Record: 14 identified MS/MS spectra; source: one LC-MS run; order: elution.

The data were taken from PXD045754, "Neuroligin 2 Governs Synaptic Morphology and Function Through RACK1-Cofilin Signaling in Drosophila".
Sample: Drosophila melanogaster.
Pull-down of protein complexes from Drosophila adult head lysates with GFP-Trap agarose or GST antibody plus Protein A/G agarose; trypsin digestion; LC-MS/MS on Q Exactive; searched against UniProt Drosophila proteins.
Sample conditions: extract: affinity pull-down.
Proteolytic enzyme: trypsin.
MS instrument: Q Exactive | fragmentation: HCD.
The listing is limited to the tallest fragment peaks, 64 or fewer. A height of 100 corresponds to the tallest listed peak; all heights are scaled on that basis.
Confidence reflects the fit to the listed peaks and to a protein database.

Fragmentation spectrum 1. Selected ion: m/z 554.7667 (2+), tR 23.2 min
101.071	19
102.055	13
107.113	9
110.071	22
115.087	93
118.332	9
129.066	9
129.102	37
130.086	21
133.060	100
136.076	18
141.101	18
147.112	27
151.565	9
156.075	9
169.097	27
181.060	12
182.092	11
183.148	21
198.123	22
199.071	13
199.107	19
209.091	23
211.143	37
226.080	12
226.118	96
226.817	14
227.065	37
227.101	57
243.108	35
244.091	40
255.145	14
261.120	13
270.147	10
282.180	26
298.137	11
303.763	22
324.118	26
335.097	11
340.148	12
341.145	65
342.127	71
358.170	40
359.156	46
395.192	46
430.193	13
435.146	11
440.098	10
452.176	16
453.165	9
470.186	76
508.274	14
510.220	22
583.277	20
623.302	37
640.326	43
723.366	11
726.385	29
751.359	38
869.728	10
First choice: LPAPEDQPQN 0.99
Calculated monoisotopic mass: 1107.5197 Da
From protein: Glycogen phosphorylase (Glyp, Q9XTL9)
Fragment assignments:
Q immonium 101.07
E immonium 102.06
y1+ 133.06
a2+ 183.15
b2+ 211.14
y2-H2O+ 243.11
y2-NH3+ 244.09
y2+ 261.12
b3+ 282.18
internal-APE 298.14
internal-PED-H2O 324.12
y3-NH3+ 341.15
internal-PED 342.13
y3+ 358.17
internal-PAPE 395.19
internal-PEDQ 470.19
b5+ 508.27
internal-PAPED 510.22
b6+ 623.30
a7+ 723.37
b7+ 751.36

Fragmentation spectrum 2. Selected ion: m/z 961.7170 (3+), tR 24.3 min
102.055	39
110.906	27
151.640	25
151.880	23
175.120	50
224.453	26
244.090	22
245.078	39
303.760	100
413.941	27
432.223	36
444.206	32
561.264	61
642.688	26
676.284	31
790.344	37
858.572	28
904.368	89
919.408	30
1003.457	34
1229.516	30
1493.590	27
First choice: KGEEPTNYDDDEDEENVNNDEQER 0.90
Calculated monoisotopic mass: 2882.1234 Da
From protein: LD12946p (MSBP, Q9VXM4)
Fragment assignments:
E immonium 102.06
y1+ 175.12
internal-DE 245.08
y3+ 432.22
b4+ 444.21
y4+ 561.26
y5+ 676.28
y6+ 790.34
y7+ 904.37
b8+ 919.41
y8+ 1003.46
y10-NH3+ 1229.52

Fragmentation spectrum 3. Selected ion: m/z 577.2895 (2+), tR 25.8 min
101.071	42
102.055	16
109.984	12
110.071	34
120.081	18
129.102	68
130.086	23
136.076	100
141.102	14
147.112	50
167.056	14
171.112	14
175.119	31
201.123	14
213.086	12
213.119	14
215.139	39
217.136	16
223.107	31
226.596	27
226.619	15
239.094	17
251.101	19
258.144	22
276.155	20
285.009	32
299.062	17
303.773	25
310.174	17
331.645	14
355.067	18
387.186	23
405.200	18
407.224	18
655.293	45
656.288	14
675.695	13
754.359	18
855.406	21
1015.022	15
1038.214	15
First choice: LGQTVSYEEK 0.99
Calculated monoisotopic mass: 1152.5663 Da
Fragment assignments:
Q immonium 101.07
E immonium 102.06
y1-H2O+ 129.10
y1-NH3+ 130.09
Y immonium 136.08
y1+ 147.11
b2+ 171.11
y2-H2O+ 258.14
y2+ 276.16
y3-H2O+ 387.19
y3+ 405.20
y5+ 655.29
y6+ 754.36
y7+ 855.41

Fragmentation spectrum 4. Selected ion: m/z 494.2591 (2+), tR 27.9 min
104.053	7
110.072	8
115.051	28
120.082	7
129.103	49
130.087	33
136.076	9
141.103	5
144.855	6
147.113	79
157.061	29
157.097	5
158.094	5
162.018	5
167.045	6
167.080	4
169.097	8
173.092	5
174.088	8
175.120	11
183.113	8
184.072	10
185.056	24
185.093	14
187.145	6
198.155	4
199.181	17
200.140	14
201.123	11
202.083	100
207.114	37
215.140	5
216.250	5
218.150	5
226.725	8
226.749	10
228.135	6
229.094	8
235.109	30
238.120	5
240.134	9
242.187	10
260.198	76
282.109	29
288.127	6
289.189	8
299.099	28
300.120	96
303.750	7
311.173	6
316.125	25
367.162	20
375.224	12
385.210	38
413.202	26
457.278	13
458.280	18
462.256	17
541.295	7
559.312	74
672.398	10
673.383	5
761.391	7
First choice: SNNLPSDIK 0.99
Calculated monoisotopic mass: 986.5033 Da
From protein: Ferrochelatase, mitochondrial (FeCh, Q9V9S8)
Fragment assignments:
y1-H2O+ 129.10
y1-NH3+ 130.09
y1+ 147.11
internal-PS-CO 157.10
internal-PS-H2O 167.08
a2+ 174.09
b2-H2O+ 184.07
b2-NH3+ 185.06
internal-PS 185.09
internal-NL-CO 200.14
b2+ 202.08
internal-NL 228.14
internal-NN 229.09
y2-H2O+ 242.19
y2+ 260.20
internal-PSD-H2O 282.11
a3+ 288.13
b3-NH3+ 299.10
internal-PSD 300.12
b3+ 316.13
y3+ 375.22
y7-NH3++ 385.21
internal-LPSD 413.20
y4+ 462.26
y5-H2O+ 541.30
y5+ 559.31
y6+ 672.40

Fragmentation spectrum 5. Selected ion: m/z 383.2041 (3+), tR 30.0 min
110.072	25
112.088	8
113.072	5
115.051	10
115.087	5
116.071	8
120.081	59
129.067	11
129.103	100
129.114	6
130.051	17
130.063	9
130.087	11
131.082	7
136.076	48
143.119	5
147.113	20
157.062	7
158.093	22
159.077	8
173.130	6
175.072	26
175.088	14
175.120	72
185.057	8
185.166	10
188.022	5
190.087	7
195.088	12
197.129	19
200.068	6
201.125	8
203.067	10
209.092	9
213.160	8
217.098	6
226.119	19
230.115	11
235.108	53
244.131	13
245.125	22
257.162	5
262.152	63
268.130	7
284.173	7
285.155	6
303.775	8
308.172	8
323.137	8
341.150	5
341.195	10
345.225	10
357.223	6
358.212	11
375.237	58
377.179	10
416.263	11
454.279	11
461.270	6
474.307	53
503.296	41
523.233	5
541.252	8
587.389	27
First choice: DSDDKIVLSR 0.99
Calculated monoisotopic mass: 1146.5881 Da
Fragment assignments:
R-NH3 immonium 112.09
R immonium 129.11
y1-NH3+ 158.09
a2+ 175.07
y1+ 175.12
b2-H2O+ 185.06
b2+ 203.07
y2-NH3+ 245.13
y2+ 262.15
y3-H2O+ 357.22
y3-NH3+ 358.21
y3+ 375.24
y4+ 474.31
y5+ 587.39

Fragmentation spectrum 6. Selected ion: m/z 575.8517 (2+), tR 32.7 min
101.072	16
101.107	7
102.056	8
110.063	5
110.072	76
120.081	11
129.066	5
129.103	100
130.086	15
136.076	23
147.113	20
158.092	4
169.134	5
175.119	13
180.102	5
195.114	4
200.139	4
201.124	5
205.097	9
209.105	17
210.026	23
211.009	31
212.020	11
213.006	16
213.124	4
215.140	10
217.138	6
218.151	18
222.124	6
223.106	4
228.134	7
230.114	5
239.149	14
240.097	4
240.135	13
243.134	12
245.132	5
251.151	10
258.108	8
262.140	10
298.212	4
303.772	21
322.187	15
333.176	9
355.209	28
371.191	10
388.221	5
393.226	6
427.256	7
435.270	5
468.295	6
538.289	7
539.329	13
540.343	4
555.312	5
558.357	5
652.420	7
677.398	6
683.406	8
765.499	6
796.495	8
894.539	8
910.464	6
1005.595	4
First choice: KQELIALHAK 0.99
Calculated monoisotopic mass: 1149.6870 Da
From protein: Large ribosomal subunit protein eL19 (RpL19, P36241)
Fragment assignments:
Q immonium 101.07
a1+ 101.11
E immonium 102.06
H immonium 110.07
y1-H2O+ 129.10
y1-NH3+ 130.09
y1+ 147.11
y2-H2O+ 200.14
y2-NH3+ 201.12
y2+ 218.15
b2-H2O+ 239.15
b2-NH3+ 240.14
internal-LIA 298.21
internal-ALH 322.19
y3+ 355.21
internal-QEL 371.19
internal-ALHA 393.23
internal-ELIA 427.26
internal-IALH 435.27
y4+ 468.30
y5+ 539.33
y6+ 652.42
b6+ 683.41
y7+ 765.50
b7+ 796.50
y8+ 894.54

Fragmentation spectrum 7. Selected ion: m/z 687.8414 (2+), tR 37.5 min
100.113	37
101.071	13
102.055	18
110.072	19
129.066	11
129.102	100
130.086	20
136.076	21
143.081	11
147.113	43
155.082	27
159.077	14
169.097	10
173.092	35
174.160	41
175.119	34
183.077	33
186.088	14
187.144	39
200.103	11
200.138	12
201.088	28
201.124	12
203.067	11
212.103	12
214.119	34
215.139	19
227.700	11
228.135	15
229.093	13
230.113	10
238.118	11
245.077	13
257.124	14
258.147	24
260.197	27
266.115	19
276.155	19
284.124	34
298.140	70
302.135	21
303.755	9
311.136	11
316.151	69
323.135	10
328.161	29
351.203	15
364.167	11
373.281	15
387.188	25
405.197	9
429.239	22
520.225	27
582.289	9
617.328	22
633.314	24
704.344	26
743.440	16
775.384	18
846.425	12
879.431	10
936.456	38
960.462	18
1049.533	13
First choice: EATLNAAALDEEK 0.99
Calculated monoisotopic mass: 1373.6674 Da
Fragment assignments:
a1+ 102.06
y1-H2O+ 129.10
y1-NH3+ 130.09
y1+ 147.11
a2+ 173.09
b2-H2O+ 183.08
b2+ 201.09
internal-AAA 214.12
internal-NAA 257.12
y2-H2O+ 258.15
y2+ 276.16
b3-H2O+ 284.12
b3+ 302.14
internal-NAAA 328.16
y3-H2O+ 387.19
y3+ 405.20
y4+ 520.23
b6-H2O+ 582.29
y5+ 633.31
y6+ 704.34
y7+ 775.38
y8+ 846.43
y9+ 960.46

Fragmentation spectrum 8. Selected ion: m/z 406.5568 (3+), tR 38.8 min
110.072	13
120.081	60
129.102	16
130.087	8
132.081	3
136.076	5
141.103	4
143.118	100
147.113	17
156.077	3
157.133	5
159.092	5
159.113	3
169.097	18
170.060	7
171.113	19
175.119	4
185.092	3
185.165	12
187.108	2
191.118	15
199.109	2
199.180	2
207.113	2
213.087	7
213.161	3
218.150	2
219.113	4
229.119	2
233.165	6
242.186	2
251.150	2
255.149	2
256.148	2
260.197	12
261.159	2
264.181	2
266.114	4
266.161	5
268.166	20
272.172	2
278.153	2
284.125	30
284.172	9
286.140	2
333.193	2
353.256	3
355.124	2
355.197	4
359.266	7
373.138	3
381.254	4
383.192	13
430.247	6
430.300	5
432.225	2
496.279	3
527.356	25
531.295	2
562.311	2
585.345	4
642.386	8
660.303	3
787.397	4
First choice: AFIVSDSTIHK 0.98
Calculated monoisotopic mass: 1216.6452 Da
From protein: Unconventional myosin ID (Myo31DF, Q23978)
Fragment assignments:
H immonium 110.07
F immonium 120.08
y1-H2O+ 129.10
y1-NH3+ 130.09
y1+ 147.11
a2+ 191.12
b2+ 219.11
y2-H2O+ 266.16
y2+ 284.17
y5+ 585.35
y7+ 787.40

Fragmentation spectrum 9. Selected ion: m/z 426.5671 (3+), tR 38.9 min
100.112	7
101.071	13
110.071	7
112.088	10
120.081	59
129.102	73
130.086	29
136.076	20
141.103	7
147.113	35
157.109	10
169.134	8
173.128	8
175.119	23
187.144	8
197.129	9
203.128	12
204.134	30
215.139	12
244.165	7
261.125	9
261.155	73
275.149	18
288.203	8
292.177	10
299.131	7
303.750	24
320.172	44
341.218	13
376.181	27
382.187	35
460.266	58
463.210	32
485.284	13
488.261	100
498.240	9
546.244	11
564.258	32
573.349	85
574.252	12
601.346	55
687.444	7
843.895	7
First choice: RYPALLTSDGGK 0.99
Calculated monoisotopic mass: 1276.6776 Da
Fragment assignments:
R-NH3 immonium 112.09
y1-H2O+ 129.10
y1-NH3+ 130.09
Y immonium 136.08
y1+ 147.11
internal-LT-CO 187.14
internal-LT-H2O 197.13
y2+ 204.13
internal-LT 215.14
internal-YP 261.13
y3+ 261.16
a2+ 292.18
b2+ 320.17
y4+ 376.18
a4+ 460.27
y5+ 463.21
b4+ 488.26
y6-H2O+ 546.24
y6+ 564.26
a5+ 573.35
b5+ 601.35

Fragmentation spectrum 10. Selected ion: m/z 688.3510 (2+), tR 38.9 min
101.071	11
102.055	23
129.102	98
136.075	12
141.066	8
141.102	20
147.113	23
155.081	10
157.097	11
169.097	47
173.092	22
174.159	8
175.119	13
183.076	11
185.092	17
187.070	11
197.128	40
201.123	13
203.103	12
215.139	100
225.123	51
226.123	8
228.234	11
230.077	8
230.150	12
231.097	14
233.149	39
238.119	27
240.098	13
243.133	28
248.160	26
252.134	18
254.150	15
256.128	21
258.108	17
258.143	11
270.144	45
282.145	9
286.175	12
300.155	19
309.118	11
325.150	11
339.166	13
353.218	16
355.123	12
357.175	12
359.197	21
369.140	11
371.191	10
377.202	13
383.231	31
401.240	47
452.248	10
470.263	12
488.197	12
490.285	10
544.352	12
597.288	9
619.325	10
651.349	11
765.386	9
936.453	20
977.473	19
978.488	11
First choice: ELGVTEQELETK 0.99
Calculated monoisotopic mass: 1374.6878 Da
From protein: GH11113p (Galk, Q95U34)
Fragment assignments:
Q immonium 101.07
a1+ 102.06
y1-H2O+ 129.10
y1+ 147.11
a2+ 215.14
b2-H2O+ 225.12
y2-H2O+ 230.15
b2+ 243.13
y2+ 248.16
internal-GVT 258.14
b3-H2O+ 282.15
b3+ 300.16
y3-H2O+ 359.20
internal-QEL 371.19
y3+ 377.20
internal-TEQE 488.20
y4+ 490.29
y5+ 619.33
y8+ 977.47

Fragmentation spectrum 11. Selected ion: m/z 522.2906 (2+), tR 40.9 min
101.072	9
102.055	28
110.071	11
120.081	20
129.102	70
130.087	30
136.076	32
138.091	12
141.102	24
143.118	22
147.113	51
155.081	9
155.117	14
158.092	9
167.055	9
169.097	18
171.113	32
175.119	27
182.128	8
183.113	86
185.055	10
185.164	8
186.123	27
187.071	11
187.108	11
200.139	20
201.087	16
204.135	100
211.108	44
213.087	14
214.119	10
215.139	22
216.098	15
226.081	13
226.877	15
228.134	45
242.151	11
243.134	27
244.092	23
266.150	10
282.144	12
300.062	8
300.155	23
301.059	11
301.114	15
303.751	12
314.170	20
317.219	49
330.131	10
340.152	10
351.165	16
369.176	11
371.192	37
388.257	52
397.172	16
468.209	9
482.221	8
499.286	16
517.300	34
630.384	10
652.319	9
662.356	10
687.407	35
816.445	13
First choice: LNEGLEALGK 0.99
Calculated monoisotopic mass: 1042.5659 Da
From protein: LD34147p (Dmel\CG5080, Q7K3E2)
Fragment assignments:
E immonium 102.06
y1-H2O+ 129.10
y1-NH3+ 130.09
y1+ 147.11
y2-H2O+ 186.12
y2-NH3+ 187.11
a2+ 200.14
y2+ 204.14
b2-NH3+ 211.11
b2+ 228.13
internal-ALG 242.15
internal-EGL-H2O 282.14
internal-EGL 300.16
internal-NEG 301.11
internal-LEA 314.17
y3+ 317.22
b3-NH3+ 340.15
internal-GLEA 371.19
y4+ 388.26
b4-NH3+ 397.17
y5-H2O+ 499.29
y5+ 517.30
y6+ 630.38
y7+ 687.41
y8+ 816.45

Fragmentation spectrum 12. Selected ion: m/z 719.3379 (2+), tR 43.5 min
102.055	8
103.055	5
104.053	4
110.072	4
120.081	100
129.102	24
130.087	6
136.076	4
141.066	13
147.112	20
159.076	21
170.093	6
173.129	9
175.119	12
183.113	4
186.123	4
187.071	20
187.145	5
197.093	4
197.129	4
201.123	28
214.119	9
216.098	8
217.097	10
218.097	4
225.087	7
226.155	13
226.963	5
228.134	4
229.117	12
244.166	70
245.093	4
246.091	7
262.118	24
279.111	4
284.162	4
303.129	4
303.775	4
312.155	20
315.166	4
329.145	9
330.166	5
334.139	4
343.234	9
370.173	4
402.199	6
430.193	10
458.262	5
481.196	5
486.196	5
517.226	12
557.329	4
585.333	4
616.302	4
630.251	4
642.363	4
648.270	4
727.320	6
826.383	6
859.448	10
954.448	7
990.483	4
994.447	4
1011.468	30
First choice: GEFNMSTNVDVPK 0.99
Calculated monoisotopic mass: 1436.6606 Da
Fragment assignments:
E immonium 102.06
M immonium 104.05
F immonium 120.08
y1-H2O+ 129.10
y1-NH3+ 130.09
y1+ 147.11
a2+ 159.08
internal-NV-CO 186.12
b2+ 187.07
internal-VP 197.13
internal-NV 214.12
internal-TN 216.10
internal-NM-CO 218.10
y2-H2O+ 226.16
y2+ 244.17
internal-NM 246.09
internal-FN 262.12
internal-STN 303.13
internal-DVP 312.16
internal-TNV 315.17
internal-NVD 329.15
b3+ 334.14
y3+ 343.23
internal-STNV 402.20
internal-TNVD 430.19
y4+ 458.26
y5+ 557.33
y8+ 859.45
y9+ 990.48

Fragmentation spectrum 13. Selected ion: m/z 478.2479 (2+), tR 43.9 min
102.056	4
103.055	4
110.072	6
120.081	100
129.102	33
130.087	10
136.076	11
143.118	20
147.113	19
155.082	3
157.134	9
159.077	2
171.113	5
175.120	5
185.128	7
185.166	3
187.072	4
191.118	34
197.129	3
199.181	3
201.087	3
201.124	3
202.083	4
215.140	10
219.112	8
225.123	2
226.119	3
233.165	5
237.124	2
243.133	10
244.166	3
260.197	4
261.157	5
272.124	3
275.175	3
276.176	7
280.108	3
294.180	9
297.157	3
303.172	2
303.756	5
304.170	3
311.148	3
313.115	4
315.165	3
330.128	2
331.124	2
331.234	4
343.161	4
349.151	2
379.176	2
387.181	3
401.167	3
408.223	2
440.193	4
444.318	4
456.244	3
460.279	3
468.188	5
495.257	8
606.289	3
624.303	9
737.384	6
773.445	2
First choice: AFIESNFK 0.99
Calculated monoisotopic mass: 954.4811 Da
From protein: GH15296p (Scp1, Q8MSI2)
Fragment assignments:
E immonium 102.06
F immonium 120.08
y1-H2O+ 129.10
y1-NH3+ 130.09
y1+ 147.11
a2+ 191.12
internal-SN 202.08
internal-IE-CO 215.14
b2+ 219.11
internal-IE-H2O 225.12
internal-FI-CO 233.17
internal-IE 243.13
internal-FI 261.16
y2+ 294.18
internal-ESN-H2O 313.12
internal-ESN 331.12
internal-SNF 349.15
y3+ 408.22
y4+ 495.26
y5-H2O+ 606.29
y5+ 624.30
y6+ 737.38

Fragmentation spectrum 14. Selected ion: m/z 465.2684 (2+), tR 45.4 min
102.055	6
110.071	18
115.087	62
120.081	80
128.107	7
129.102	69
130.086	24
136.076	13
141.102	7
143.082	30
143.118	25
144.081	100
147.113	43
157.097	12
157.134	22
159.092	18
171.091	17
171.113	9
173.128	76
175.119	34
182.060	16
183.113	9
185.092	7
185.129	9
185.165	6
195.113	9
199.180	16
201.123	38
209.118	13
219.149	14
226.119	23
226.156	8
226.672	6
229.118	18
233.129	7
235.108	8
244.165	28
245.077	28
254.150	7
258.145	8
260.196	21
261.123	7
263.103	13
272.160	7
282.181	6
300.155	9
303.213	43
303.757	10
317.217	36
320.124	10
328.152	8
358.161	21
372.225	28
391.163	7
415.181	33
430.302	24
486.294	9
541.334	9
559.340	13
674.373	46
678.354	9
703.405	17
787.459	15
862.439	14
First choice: AAIDELGLK 0.99
Calculated monoisotopic mass: 928.5229 Da
From protein: N-acyl-aliphatic-L-amino acid amidohydrolase (Dmel\CG6733, Q9VCQ9)
Fragment assignments:
E immonium 102.06
a2+ 115.09
y1-H2O+ 129.10
y1-NH3+ 130.09
b2+ 143.08
y1+ 147.11
y2+ 260.20
internal-AID 300.16
y3+ 317.22
internal-IDE 358.16
internal-DELG 415.18
y4+ 430.30
y5-H2O+ 541.33
y5+ 559.34
y6+ 674.37
y7+ 787.46